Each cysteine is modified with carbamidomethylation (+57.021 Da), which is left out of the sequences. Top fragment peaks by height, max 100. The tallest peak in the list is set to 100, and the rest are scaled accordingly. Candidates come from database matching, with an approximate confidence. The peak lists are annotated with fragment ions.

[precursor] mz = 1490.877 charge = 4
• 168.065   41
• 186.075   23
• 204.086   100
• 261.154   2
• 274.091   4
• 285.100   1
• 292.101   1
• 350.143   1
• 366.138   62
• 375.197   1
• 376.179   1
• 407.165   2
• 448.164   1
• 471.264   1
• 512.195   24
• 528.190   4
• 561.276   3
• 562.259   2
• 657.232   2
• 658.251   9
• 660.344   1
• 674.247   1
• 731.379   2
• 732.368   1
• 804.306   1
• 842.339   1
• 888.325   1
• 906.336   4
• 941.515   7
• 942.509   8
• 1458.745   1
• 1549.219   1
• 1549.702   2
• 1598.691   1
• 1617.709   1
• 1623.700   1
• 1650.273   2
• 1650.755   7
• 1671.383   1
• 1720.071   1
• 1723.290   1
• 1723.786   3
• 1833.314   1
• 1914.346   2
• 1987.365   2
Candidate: unidentified
Observed mass: 5959.479 Da

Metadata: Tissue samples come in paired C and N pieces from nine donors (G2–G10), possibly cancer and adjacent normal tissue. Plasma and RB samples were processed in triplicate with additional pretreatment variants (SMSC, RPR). Digestion protease: trypsin. The technique used to fragment the peptides was HCD.